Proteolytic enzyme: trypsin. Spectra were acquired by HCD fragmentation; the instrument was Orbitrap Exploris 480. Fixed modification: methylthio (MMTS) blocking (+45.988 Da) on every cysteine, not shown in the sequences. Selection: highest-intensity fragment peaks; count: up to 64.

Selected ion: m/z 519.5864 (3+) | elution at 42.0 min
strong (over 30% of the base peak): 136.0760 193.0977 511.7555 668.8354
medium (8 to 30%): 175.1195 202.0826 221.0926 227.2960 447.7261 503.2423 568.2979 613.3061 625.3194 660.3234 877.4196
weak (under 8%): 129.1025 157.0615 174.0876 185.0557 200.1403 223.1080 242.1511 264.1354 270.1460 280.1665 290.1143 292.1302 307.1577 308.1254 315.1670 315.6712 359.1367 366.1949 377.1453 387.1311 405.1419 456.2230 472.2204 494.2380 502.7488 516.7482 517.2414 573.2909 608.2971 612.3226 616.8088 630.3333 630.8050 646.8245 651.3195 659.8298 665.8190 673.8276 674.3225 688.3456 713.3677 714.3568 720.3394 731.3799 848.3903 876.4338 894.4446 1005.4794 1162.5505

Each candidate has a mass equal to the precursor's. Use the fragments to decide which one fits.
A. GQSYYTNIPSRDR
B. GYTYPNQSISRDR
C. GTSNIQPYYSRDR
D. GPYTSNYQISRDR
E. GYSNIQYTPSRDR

Chosen: E (GYSNIQYTPSRDR). Compare the matched b and y ions: 3 for A, 3 for B, 1 for C, 1 for D and 13 for E.

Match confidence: confident, 99%
Fragment annotation: 175.1195: y1, 630.3333: y5, 315.6712: y5²⁺, 731.3799: y6, 366.1949: y6²⁺, 894.4446: y7, 447.7261: y7²⁺, 511.7555: y8²⁺, 568.2979: y9²⁺, 625.3194: y10²⁺, 668.8354: y11²⁺, 221.0926: b2, 308.1254: b3, 612.3226: y5-H2O, 613.3061: y5-NH3, 307.1577: y5-NH3²⁺, 713.3677: y6-H2O, 714.3568: y6-NH3, 876.4338: y7-H2O, 877.4196: y7-NH3, 1005.4794: y8-NH3, 502.7488: y8-H2O²⁺, 503.2423: y8-NH3²⁺, 616.8088: y10-NH3²⁺, 659.8298: y11-H2O²⁺, 660.3234: y11-NH3²⁺, 290.1143: b3-H2O, 405.1419: b4-NH3, 517.2414: b5-H2O, 193.0977: a2, 174.0876: SN-CO internal, 202.0826: SN internal, 242.1511: IQ internal, 264.1354: QY-CO internal, 292.1302: QY internal, 315.1670: SNI internal, 456.2230: PSRD internal, 136.0760: imm. Y